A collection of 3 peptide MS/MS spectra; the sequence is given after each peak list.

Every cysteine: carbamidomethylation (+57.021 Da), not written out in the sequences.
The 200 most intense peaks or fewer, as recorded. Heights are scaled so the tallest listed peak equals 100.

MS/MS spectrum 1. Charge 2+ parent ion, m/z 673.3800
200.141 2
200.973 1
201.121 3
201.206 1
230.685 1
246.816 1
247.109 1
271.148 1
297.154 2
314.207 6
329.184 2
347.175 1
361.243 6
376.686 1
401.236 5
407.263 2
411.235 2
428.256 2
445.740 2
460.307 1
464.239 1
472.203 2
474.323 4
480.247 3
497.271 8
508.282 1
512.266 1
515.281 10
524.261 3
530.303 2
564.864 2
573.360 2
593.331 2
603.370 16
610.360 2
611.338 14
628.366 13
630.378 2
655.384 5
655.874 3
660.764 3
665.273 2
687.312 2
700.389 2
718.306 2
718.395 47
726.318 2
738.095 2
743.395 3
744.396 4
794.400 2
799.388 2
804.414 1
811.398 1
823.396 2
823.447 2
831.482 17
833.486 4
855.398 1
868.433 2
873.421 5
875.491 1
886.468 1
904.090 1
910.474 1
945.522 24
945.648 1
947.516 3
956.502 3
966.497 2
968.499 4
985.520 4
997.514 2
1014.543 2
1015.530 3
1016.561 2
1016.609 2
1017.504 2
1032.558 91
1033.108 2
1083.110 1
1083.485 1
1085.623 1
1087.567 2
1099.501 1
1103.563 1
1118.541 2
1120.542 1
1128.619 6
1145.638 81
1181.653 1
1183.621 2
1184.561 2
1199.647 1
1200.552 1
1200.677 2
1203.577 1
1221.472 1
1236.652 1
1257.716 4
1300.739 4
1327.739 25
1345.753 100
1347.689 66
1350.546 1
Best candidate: SLLSNLDEIK(hib)K
Est. probability: 90%
Assigned peaks: 201.121 b2 | 314.207 b3 | 361.243 y2 | 401.236 b4 | 472.203 internal NLDE | 474.323 y3 | 497.271 b5-H2O | 515.281 b5 | 603.370 y4 | 610.360 b6-H2O | 611.338 b6-NH3 | 628.366 b6 | 700.389 y5-H2O | 718.395 y5 | 743.395 b7 | 831.482 y6 | 855.398 b8-NH3 | 945.522 y7 | 968.499 b9-NH3 | 985.520 b9 | 1014.543 y8-H2O | 1015.530 y8-NH3 | 1032.558 y8 | 1128.619 y9-NH3 | 1145.638 y9 | 1181.653 b10-H2O | 1199.647 b10 | 1345.753 p

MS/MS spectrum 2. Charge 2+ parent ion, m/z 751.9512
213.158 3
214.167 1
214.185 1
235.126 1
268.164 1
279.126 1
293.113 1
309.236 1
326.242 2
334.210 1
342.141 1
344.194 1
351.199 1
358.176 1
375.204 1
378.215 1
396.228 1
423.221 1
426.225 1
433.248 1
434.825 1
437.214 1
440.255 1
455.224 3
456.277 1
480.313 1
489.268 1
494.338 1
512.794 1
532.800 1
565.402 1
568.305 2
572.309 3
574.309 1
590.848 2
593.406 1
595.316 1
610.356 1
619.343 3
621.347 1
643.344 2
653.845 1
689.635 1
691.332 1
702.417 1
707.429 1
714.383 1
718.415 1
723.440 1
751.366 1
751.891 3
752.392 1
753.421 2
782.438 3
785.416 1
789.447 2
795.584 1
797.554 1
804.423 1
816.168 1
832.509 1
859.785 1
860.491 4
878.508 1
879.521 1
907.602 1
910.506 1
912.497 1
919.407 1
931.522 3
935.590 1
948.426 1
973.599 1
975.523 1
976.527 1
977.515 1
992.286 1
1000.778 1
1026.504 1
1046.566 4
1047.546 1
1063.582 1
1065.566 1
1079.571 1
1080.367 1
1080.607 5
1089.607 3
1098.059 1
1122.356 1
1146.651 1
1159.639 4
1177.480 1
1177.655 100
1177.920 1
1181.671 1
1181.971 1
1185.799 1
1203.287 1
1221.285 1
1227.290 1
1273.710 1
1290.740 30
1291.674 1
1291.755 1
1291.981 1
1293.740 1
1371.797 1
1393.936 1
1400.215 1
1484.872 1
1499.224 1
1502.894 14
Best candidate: VLLPGLQK(hib)LHDAL
Est. probability: 90%
Assigned peaks: 213.158 b2 | 268.164 internal LPG | 326.242 b3 | 437.214 y4-H2O | 455.224 y4 | 456.277 internal LQK(hib) | 480.313 b5 | 565.402 a6 | 568.305 y5 | 593.406 b6 | 610.356 internal PGLQK(hib) | 702.417 y12++ | 723.440 internal PGLQK(hib)L | 782.438 y6 | 907.602 a8 | 910.506 y7 | 935.590 b8 | 1063.582 y9-NH3 | 1080.607 y9 | 1159.639 y10-H2O | 1177.655 y10 | 1273.710 y11-NH3 | 1290.740 y11 | 1371.797 b12 | 1502.894 p

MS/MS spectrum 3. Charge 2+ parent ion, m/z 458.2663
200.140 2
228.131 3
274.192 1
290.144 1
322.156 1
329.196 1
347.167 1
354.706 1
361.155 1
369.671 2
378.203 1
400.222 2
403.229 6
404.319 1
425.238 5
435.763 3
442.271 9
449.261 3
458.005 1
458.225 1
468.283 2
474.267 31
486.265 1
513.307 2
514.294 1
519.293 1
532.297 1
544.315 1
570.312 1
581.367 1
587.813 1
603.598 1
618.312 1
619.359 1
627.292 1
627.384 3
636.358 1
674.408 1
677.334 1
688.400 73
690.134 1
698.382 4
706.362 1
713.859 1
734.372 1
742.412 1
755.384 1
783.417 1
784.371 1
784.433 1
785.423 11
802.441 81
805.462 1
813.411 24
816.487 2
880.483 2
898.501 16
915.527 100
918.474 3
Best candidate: INK(hib)ALDR
Est. probability: 90%
Assigned peaks: 200.140 a2 | 228.131 b2 | 290.144 y2 | 400.222 internal NK(hib)A | 403.229 y3 | 425.238 b3-NH3 | 442.271 b3 | 449.261 p-H2O++ | 474.267 y4 | 513.307 b4 | 688.400 y5 | 784.433 y6-H2O | 785.423 y6-NH3 | 802.441 y6 | 915.527 p

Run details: Sample origin: Mus musculus. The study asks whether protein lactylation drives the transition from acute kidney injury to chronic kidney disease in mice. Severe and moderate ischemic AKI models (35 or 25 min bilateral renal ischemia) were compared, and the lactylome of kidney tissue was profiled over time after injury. Digestion enzyme: trypsin. Acquisition instrument: timsTOF Pro. Where isotope peaks gave a fragment's charge, it was converted to its singly charged m/z.